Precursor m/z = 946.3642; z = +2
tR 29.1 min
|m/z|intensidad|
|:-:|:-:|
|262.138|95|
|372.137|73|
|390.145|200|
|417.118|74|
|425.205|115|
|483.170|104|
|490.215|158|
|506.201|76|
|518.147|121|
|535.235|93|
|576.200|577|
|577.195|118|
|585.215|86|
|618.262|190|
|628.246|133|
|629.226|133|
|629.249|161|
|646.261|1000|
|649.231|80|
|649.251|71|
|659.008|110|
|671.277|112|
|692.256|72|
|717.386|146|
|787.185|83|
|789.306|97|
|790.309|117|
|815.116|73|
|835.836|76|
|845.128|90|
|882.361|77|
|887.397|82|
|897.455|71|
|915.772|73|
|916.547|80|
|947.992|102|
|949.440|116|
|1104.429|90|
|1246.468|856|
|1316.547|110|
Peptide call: C(+71.04)NTQQPGC(+71.04)ENVC(+47.98)YDK
Chance of being right: 0.40
Ion assignments:
b5: 646.261
y10: 1246.468
y4: 576.200
b3: 390.145
b5-H2O: 628.246
b5-NH3: 629.226
y3: 425.205
b11: 1316.547
y6: 789.306
y2: 262.138
b3-H2O: 372.137

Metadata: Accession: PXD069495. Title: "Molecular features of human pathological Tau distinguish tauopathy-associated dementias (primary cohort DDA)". The analysed material came from Homo sapiens. Experimental condition: material: cerebral cortex; clinical group: chronic traumatic encephalopathy; extract: sarkosyl-insoluble fraction. Enzyme used for proteolysis: trypsin. Analysis was carried out on timsTOF Pro.